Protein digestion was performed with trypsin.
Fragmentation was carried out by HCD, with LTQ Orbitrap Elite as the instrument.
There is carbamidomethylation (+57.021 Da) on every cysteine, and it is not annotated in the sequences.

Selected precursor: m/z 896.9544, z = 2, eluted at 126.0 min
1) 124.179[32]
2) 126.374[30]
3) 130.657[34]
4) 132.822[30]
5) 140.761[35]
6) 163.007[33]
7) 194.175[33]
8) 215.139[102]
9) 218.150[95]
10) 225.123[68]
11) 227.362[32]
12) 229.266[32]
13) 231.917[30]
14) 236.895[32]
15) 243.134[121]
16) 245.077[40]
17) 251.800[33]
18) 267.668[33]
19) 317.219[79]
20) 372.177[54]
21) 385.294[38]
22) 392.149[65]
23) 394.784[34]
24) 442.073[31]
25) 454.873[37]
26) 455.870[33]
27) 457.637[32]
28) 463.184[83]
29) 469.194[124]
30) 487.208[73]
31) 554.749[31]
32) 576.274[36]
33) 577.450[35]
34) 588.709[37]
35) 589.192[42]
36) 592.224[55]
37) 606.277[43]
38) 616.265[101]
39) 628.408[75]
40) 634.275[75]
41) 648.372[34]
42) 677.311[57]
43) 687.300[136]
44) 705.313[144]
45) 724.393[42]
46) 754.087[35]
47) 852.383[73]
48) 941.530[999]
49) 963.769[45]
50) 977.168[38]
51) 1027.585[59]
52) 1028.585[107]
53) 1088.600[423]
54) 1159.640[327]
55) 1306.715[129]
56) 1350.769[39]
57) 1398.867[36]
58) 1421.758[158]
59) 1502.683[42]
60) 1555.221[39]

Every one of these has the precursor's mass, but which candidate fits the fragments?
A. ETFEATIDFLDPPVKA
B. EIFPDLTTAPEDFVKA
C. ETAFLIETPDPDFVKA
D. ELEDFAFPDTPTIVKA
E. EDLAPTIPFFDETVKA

Option D. For the b and y ions, the match counts are 2 for A, 3 for B, 2 for C, 14 for D and 3 for E.

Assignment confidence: 99%
Ion assignments: 215.139 a2, 218.150 y2, 225.123 b2-H2O, 243.134 b2, 245.077 int. ED, 317.219 y3, 372.177 b3, 392.149 int. EDF, 463.184 int. EDFA, 469.194 b4-H2O, 487.208 b4, 606.277 a5, 616.265 b5-H2O, 628.408 y6, 634.275 b5, 687.300 b6-H2O, 705.313 b6, 852.383 b7, 941.530 y9, 1088.600 y10, 1159.640 y11, 1306.715 y12, 1421.758 y13